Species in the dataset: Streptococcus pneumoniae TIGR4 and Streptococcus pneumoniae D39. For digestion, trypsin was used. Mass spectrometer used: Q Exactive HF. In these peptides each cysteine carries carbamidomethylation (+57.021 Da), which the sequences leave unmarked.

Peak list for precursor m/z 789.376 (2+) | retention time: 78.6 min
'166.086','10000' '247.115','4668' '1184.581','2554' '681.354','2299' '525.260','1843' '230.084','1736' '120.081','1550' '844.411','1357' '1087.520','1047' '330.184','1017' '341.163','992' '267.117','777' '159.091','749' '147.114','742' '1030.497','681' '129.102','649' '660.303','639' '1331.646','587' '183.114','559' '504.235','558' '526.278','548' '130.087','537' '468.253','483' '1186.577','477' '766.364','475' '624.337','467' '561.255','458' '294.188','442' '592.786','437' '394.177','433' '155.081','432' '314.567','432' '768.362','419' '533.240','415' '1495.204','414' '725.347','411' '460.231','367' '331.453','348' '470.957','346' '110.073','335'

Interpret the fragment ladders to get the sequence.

Precursor (2+) at m/z 789.376: neutral mass 1576.737 Da.

y series, C-terminal end first, starting from the mass of water plus a proton (19.018):
y1 147.114: +128.096 = K
y(n) 468.253: +321.139 = a stretch that the mass alone does not identify
y(n) 525.260: +57.007 = G
y(n) 624.337: +99.077 = V
y(n) 681.354: +57.017 = G
y(n) 844.411: +163.057 = Y
y(n) 1030.497: +186.086 = W
y(n) 1087.520: +57.023 = G
y(n) 1184.581: +97.061 = P
y(n) 1331.646: +147.065 = F
Delta mass, final y ion to intact peptide (MH+): 246.10 = a gap that may be M(+15.99) + V (this step gives no order)

The b ions, taken from the N-terminus, build up from a proton (1.007):
b2 247.115: +246.108 = a gap that may be M(+15.99) + V (this step gives no order)
b3 394.177: +147.062 = F

Result: {246.108}FPGWYGVG{321.139}K, incomplete where a mass is shown.

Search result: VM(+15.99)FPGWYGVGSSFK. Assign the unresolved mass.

246.108 Da is VM(+15.99), whose residues add up to 246.104.
321.139 Da is SSF, whose residues add up to 321.132.
Calculated mass 1576.738 Da; observed 1576.737 Da.

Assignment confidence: 0.99
Explained peaks: 147.11 y_1, 468.25 y_4, 525.26 y_5, 624.34 y_6, 681.35 y_7, 844.41 y_8, 1030.50 y_9, 1087.52 y_10, 1184.58 y_11, 592.79 y_11^2+, 1331.65 y_12, 247.12 b_2, 394.18 b_3, 129.10 y_1-H2O, 130.09 y_1-NH3, 183.11 b_2-CH4SO, 155.08 PG internal, 341.16 PGW internal, 120.08 immonium F, 159.09 immonium W